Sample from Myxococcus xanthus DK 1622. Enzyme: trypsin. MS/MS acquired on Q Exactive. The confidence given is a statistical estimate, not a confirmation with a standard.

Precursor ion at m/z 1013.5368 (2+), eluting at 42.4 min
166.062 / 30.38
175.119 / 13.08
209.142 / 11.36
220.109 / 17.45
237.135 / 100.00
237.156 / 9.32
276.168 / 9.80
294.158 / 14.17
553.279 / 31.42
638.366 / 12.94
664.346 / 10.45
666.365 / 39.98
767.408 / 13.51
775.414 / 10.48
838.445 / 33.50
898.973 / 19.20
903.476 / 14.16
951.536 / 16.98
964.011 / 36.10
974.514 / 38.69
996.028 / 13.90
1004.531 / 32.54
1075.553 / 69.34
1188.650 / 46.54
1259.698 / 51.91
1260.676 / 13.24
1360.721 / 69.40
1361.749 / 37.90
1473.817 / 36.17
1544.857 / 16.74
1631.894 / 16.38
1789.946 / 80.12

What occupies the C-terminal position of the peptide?
R, arginine.

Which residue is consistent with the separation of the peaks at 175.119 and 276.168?
The spacing of 101.049 matches threonine (T), whose residue mass is 101.048.

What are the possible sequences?
VHGTSALTAITAQNTQGVTR
Confidence: near certain
Competing matches: none found

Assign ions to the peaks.
175.119 → y1
276.168 → y2
775.414 → y7
903.476 → y8
974.514 → y9
1075.553 → y10
1188.650 → y11
1259.698 → y12
1360.721 → y13
1473.817 → y14
1544.857 → y15
1631.894 → y16
1789.946 → y18
964.011 → y19^2+
237.135 → b2
294.158 → b3
553.279 → b6
666.365 → b7
767.408 → b8
838.445 → b9
951.536 → b10
209.142 → a2
638.366 → a7
1004.531 → prec-H2O^2+

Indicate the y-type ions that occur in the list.
y1, y2, y7, y8, y9, y10, y11, y12, y13, y14, y15, y16, y18 and y19.

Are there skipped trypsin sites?
No site was missed.

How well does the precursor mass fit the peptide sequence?
From the calculated m/z, 1013.5374, an error of -0.6 ppm follows.